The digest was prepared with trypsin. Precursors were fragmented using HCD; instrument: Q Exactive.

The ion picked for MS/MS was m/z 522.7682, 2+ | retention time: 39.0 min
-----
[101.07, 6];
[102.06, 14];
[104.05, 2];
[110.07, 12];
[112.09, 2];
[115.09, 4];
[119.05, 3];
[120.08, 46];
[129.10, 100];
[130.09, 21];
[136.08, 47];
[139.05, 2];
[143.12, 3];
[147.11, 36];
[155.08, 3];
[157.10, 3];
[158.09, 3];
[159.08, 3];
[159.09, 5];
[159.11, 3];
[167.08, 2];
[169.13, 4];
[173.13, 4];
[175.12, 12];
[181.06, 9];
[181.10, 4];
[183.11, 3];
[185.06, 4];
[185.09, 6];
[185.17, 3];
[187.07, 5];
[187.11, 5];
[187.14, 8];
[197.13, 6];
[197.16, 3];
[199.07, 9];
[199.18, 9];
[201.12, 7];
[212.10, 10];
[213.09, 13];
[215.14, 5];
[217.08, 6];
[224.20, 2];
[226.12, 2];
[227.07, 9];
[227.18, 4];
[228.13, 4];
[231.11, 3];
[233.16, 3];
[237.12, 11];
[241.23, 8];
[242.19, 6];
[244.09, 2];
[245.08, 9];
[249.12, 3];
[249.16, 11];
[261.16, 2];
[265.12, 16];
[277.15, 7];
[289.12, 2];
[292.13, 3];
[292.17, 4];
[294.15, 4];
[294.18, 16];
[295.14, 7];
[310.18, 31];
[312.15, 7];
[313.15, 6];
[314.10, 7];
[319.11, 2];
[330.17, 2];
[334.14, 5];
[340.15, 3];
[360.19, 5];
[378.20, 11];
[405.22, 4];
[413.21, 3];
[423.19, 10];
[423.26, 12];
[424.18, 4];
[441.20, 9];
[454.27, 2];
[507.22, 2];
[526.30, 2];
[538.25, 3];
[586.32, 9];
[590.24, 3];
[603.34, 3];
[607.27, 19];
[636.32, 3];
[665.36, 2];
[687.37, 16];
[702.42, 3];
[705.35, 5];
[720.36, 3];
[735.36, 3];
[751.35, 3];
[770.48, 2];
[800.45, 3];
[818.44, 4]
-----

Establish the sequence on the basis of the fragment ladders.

The precursor at m/z 522.7682 with charge 2+ has a neutral mass of 1043.522 Da.

Reading from the C-terminal end, the y series starts at water plus a proton (19.018):
y1 147.11: +128.09 = K
y2 310.18: +163.07 = Y
y3 423.26: +113.08 = L/I
y4 586.32: +163.06 = Y
y5 687.37: +101.05 = T
y6 800.45: +113.08 = L/I
Delta (MH+ - last y): 244.08 = possibly D + E, or M(+15.99) + P

These singly charged ions give only part of the sequence: <244.08>LTYLYK. Mass does not tell L from I, so L stands for either.

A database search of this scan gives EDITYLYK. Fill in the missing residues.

Gap 244.08 -> ED (244.070)
The whole peptide comes to 1043.518 Da, against 1043.522 measured.

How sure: very strong
Marked peaks:
147.11: y1
310.18: y2
423.26: y3
586.32: y4
687.37: y5
800.45: y6
245.08: b2
129.10: y1-H2O
130.09: y1-NH3
292.17: y2-H2O
227.07: b2-H2O
340.15: b3-H2O
441.20: b4-H2O
102.06: a1
217.08: a2
330.17: a3
360.19: int ITY-H2O
378.20: int ITY
136.08: Y immonium